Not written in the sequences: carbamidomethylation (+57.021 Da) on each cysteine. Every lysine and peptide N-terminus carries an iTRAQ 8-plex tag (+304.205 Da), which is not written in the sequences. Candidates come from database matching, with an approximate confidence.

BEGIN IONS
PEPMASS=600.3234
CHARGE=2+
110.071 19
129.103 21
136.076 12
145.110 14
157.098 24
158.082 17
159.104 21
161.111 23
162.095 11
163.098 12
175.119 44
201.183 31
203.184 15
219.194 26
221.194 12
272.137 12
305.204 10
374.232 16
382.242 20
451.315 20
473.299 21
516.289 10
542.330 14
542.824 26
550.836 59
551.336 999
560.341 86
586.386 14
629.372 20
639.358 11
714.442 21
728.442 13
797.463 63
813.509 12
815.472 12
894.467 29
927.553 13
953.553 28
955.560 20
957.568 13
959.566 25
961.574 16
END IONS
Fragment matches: 175.12 -> y1; 516.29 -> y4; 629.37 -> y5; 728.44 -> y6; 272.14 -> y2-NH3; 473.30 -> b2-H3PO4; 586.39 -> b3-H3PO4; 714.44 -> b4-H3PO4; 813.51 -> b5-H3PO4; 894.47 -> b5-NH3; 927.55 -> b6-H3PO4; 551.34 -> precursor-H3PO4++
Peptide: S(ph)VLQVNR (prob. 0.99)
Molecular formula: C41[13C]7H87N15[15N]O17P; Monoisotopic mass: 1198.6378 Da; Bond coverage: 4 of 6; Measured neutral mass: 1198.632 Da; Order not shown by the fragments: Q4-N6

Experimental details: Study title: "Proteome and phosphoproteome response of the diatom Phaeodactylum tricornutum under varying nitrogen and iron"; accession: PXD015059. Organism(s): Phaeodactylum tricornutum. Sample details: material: cells; fraction: fraction 2. Acquired on LTQ Orbitrap Velos.